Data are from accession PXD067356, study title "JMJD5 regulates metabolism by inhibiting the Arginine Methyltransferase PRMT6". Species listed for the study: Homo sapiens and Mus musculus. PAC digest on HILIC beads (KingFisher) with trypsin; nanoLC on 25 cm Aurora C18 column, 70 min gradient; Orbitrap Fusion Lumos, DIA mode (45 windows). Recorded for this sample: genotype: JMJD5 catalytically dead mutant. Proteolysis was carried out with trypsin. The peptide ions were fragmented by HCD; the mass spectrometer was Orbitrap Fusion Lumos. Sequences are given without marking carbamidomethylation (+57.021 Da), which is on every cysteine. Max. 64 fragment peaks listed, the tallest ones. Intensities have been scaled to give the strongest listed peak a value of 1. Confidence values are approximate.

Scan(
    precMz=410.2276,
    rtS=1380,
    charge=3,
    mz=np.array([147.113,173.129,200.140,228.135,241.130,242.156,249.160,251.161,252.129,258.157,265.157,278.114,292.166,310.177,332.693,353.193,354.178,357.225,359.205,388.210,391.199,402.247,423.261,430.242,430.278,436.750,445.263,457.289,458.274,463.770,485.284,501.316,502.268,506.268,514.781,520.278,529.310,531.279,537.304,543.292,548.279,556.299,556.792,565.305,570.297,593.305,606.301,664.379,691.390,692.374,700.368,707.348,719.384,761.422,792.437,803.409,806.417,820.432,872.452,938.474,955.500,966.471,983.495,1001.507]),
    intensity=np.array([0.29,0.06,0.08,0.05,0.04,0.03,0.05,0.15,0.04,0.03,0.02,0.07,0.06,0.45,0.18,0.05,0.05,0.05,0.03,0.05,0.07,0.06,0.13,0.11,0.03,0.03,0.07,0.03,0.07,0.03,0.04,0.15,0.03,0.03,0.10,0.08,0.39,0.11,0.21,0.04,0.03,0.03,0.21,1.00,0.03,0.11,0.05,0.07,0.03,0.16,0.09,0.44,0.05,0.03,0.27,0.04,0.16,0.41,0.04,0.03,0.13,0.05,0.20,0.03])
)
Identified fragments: 147.113 is y1, 310.177 is y2, 423.261 is y3, 537.304 is y4, 700.368 is y5, 872.452 is y7, 514.781 is y8^2+, 565.305 is y9^2+, 357.225 is b3, 458.274 is b4, 529.310 is b5, 265.157 is b5^2+, 692.374 is b6, 806.417 is b7, 292.166 is y2-H2O, 520.278 is y4-NH3, 506.268 is y8-NH3^2+, 556.299 is y9-H2O^2+, 556.792 is y9-NH3^2+, 173.129 is a2, 430.278 is a4, 501.316 is a5, 664.379 is a6, 200.140 is int. NL-CO, 228.135 is int. NL, 258.157 is int. TR, 278.114 is int. YN, 359.205 is int. TRT, 391.199 is int. YNL, 430.242 is int. TRTA
Proposed peptide: VTRTAYNLYK
Confidence: very strong
Other possibilities: -
Error: -0.2 ppm
Backbone bonds with an ion: 9 of 9
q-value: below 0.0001
Precursor neutral mass: 1227.661 Da
Order not shown by the fragments: none